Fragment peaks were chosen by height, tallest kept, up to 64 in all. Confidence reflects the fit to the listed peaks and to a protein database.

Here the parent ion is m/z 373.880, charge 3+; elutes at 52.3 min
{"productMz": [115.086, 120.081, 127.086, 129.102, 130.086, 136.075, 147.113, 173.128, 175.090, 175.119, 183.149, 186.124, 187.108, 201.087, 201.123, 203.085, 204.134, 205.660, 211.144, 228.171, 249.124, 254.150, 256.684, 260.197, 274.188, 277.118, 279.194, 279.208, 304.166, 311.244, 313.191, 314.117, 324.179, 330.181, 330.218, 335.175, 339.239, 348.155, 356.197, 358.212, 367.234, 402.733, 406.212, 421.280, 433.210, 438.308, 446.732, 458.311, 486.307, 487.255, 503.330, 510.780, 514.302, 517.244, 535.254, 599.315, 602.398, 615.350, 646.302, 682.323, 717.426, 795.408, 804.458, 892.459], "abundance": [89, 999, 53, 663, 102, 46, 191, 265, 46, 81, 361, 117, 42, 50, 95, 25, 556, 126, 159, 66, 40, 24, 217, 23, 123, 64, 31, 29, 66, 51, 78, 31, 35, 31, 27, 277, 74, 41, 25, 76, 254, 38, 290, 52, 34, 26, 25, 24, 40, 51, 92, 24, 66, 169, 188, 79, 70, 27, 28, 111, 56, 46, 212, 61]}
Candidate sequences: {"VKPIFEAMGK": "99%"}
Molecular formula: C52H86N12O13S
Matched intensity: 62%
Backbone bonds with an ion: 9 of 9
Neutral mass: 1118.618 Da
Residues the ladder does not order: none
Assigned peaks: 120.08 -> imm F, 129.10 -> y1-H2O, 130.09 -> y1-NH3, 147.11 -> y1, 175.09 -> internal-AM-CO, 186.12 -> y2-H2O, 187.11 -> y2-NH3, 201.09 -> internal-EA, 203.09 -> internal-AM, 204.13 -> y2, 211.14 -> b2-NH3, 228.17 -> b2, 249.12 -> internal-FE-CO, 277.12 -> internal-FE, 335.18 -> y3, 339.24 -> internal-KPI, 348.16 -> internal-FEA, 358.21 -> internal-PIF, 406.21 -> y4, 421.28 -> b4-NH3, 438.31 -> b4, 446.73 -> y8++, 486.31 -> internal-KPIF, 487.26 -> internal-PIFE, 510.78 -> y9++, 517.24 -> y5-H2O, 535.25 -> y5, 682.32 -> y6, 795.41 -> y7, 892.46 -> y8
Probable co-eluting peptide: ISLSDVSIKR (3+), giving 175.12 -> y1, 201.12 -> b2, 503.33 -> y4, 602.40 -> y5, 717.43 -> y6, 804.46 -> y7

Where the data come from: Digest: trypsin. Acquisition details: instrument Orbitrap Exploris 480, fragmentation HCD.